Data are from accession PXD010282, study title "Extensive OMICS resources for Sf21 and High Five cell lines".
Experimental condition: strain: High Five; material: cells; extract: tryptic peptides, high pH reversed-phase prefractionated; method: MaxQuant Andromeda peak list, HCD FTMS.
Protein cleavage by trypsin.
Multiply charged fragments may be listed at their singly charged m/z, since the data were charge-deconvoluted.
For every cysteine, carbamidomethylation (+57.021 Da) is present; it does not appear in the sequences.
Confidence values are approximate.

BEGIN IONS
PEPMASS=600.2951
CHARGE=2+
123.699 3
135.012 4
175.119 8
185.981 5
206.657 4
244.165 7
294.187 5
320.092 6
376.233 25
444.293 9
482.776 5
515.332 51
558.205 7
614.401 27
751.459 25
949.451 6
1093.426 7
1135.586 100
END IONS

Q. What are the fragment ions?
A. y(1) +R (175.119), y(4) +GVL (444.293), y(5) +A (515.332), y(6) +V (614.401), y(7) +H (751.459), y(7)^2 (376.233), b(3) +GDM[Oxidation] (320.092)

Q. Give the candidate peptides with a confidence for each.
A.
- GDM[Oxidation]EHVAGVLR, very high

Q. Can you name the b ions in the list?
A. b3.

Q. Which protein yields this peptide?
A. LOW QUALITY PROTEIN: E3 ubiquitin-protein ligase COP1-like (LOC113505433, A0A7E5WSV4, Trichoplusia ni), residues 200 to 210; it is shared, with other genes numbering 1.

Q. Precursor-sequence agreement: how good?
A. A theoretical m/z of 600.2955 puts the error at -0.7 ppm.

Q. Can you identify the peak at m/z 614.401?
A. The peak at m/z 614.401 comes from y(6), that is, the last 6 residues (VAGVLR), charge 1+.